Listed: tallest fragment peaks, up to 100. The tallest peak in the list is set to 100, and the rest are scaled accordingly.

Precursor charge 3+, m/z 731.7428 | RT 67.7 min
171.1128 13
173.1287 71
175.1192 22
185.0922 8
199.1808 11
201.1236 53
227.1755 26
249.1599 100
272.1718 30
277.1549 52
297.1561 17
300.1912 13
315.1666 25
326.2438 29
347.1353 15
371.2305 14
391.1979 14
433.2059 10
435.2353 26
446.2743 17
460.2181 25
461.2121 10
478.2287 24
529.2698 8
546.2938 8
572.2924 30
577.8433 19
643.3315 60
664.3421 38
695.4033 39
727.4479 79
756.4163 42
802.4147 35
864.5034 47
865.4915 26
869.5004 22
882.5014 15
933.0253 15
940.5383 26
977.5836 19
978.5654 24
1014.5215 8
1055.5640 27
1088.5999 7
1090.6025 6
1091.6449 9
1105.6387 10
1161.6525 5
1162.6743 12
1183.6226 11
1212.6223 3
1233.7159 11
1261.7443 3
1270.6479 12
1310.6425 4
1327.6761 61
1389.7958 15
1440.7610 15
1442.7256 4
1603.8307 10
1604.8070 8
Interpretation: SLQTGFAVGVQQLHPTLIQR, 99%
Chemical formula: C98H161N29O28 | Theoretical neutral mass: 2192.2066 Da | Precursor error: -0.0 ppm | Matched intensity: 27% | Bonds covered: 9 of 19 | Taxon: Mus musculus | Measured neutral mass: 2192.207 Da | Order not fixed by the main ion series: S1-L2, G5-V8, G9-V10, P15-Q19
Peak identities: [(175.1192, "y1"), (727.4479, "y6"), (864.5034, "y7"), (977.5836, "y8"), (1233.7159, "y10"), (1389.7958, "y12"), (695.4033, "y12(2+)"), (882.5014, "y16(2+)"), (933.0253, "y17(2+)"), (201.1236, "b2"), (173.1287, "a2")]
Apparently also in the isolation window: IYNSIYIGSQDALIAHYPR (3+), giving y2 272.1718, b2 277.1549, b3 391.1979, y3 435.2353, b4 478.2287, y4 572.2924, y5 643.3315, y6 756.4163, y7 869.5004, y8 940.5383, y9 1055.5640, y10 1183.6226, y11 1270.6479, y12 1327.6761, y13 1440.7610, y14 1603.8307

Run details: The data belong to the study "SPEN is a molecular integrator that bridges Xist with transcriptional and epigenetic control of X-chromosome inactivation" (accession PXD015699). The sample was sourced from Mus musculus. Digested with trypsin. Peptides were fragmented with HCD and the spectra were recorded on Q Exactive HF-X.